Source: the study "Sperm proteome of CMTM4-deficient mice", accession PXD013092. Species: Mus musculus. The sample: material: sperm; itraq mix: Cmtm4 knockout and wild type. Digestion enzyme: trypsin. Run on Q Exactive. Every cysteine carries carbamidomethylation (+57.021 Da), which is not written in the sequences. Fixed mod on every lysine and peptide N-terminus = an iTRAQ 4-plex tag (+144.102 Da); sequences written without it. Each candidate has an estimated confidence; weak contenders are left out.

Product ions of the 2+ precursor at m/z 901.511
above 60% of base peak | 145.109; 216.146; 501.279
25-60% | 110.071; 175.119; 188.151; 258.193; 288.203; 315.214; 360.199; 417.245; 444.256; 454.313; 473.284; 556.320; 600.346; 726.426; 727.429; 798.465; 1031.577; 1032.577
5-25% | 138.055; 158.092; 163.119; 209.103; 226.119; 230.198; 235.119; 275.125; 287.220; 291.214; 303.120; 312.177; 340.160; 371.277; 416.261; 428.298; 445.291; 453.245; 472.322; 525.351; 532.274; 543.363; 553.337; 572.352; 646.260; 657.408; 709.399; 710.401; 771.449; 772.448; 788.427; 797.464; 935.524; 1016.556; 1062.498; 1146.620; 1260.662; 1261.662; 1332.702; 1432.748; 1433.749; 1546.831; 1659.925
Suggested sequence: ILTANNPHAPQNIVR
Confidence in the match: very strong, 99%
Molecular formula: C76[13C]3H132N25[15N]O22
Calculated monoisotopic mass: 1801.0080 Da
Intensity explained: 32%
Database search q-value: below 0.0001
From protein: Dynein axonemal intermediate chain 1 (Dnai1, Q8C0M8)
Taxon: Mus musculus
Order not shown by the fragments: P7-H8, P10-V14
Peak labels: intact tag (145.109) | y1 (175.119) | b1 (258.193) | y6 (726.426) | b3-H2O (454.313) | y9 (1031.577) | imm(H) (110.071) | y7 (797.464) | a1 (230.198) | b2 (371.277) | int(PQN) (340.160) | int(PQNI) (453.245) | b5 (657.408) | b4-H2O (525.351) | b3 (472.322) | b4 (543.363) | y1-NH3 (158.092) | b6 (771.449) | y6-NH3 (709.399)